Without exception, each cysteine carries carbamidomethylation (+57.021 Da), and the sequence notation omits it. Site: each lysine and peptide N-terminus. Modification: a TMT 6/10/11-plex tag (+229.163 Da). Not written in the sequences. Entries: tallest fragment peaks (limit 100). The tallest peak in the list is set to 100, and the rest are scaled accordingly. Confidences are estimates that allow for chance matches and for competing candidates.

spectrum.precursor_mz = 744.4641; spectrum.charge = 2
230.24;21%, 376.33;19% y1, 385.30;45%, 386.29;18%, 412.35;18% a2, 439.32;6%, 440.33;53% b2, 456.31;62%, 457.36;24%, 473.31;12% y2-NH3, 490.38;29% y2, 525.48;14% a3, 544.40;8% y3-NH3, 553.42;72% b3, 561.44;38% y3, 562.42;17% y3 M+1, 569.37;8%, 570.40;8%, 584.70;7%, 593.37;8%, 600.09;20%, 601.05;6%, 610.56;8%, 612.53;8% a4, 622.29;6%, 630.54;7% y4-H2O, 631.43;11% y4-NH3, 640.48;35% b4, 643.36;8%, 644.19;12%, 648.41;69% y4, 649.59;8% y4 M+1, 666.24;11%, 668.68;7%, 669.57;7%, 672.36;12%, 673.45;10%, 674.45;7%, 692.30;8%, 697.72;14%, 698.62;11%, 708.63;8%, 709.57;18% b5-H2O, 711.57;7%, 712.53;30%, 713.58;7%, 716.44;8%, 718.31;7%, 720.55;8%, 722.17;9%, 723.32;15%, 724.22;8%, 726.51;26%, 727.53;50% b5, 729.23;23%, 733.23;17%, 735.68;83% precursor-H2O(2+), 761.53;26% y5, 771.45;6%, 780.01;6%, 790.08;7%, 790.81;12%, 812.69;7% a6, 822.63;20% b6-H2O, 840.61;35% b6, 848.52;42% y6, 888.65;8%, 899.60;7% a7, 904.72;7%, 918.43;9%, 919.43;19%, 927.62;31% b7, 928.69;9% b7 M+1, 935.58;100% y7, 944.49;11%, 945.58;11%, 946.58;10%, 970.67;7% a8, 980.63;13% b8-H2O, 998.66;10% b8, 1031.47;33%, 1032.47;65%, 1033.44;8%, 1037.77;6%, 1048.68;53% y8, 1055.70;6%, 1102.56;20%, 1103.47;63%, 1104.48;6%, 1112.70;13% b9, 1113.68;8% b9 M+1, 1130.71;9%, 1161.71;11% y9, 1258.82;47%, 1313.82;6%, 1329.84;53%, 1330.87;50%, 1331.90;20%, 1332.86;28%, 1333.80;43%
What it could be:
- PLLSSLSANK	secure
Explained intensity: 47% | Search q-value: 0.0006 | Source protein: Eukaryotic translation initiation factor 4E transporter (EIF4ENIF1, Q9NRA8) | Protein positions: 411-420

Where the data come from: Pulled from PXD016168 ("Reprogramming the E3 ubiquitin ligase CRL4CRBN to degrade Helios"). Sample: Homo sapiens. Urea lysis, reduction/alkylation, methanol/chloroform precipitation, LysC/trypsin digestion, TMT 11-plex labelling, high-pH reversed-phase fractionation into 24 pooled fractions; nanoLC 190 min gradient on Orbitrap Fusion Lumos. Recorded for this sample: run type: fraction series; strain: Jurkat; material: cells; health: T-cell acute lymphoblastic leukemia cell line; time: 4 hours; tmt channels: vehicle (DMSO) x3, ALV1 1 µM, ALV2 1 µM; fraction: 8. Digested with trypsin. MS/MS on Orbitrap Fusion Lumos, fragmentation by CID. Fragment masses are of low resolution, good to about 0.5 m/z.